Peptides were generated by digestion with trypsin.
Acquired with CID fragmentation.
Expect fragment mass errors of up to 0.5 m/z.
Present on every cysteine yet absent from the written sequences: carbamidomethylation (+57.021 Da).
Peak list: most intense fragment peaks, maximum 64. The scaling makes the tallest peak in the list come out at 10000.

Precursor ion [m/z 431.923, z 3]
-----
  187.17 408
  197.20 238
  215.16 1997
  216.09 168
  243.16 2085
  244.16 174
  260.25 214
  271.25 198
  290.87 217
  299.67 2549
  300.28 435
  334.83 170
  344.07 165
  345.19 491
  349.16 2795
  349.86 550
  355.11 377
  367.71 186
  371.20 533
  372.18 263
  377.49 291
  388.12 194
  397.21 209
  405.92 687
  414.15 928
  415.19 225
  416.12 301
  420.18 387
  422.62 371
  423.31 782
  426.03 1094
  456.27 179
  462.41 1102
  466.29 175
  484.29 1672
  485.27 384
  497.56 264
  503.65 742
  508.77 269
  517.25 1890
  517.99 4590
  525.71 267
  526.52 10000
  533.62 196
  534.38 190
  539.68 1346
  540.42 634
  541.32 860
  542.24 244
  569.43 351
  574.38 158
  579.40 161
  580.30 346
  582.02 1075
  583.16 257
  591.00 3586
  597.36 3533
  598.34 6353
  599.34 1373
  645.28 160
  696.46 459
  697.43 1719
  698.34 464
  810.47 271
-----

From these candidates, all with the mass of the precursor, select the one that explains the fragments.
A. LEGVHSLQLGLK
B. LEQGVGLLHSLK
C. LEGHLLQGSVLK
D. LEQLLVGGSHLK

LEQLLVGGSHLK, option D. b and y ions matched to peaks: 9 for A, 13 for B, 9 for C and 20 for D.

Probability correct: 99%
Marked peaks:
a2	215.16
b2	243.16
y2	260.25
y6(2+)	299.67
y7(2+) or b6(2+)	349.16
b3	371.20
precursor-H2O(3+)	426.03
y9(2+)	462.41
y4 or b4	484.29
b10(2+)	517.99
y10(2+)	526.52
y5	541.32
y5+i	542.24
y11-H2O(2+)	582.02
y11(2+)	591.00
b5	597.36
y6	598.34
y6+i	599.34
b6	696.46
y7	697.43
y7+i	698.34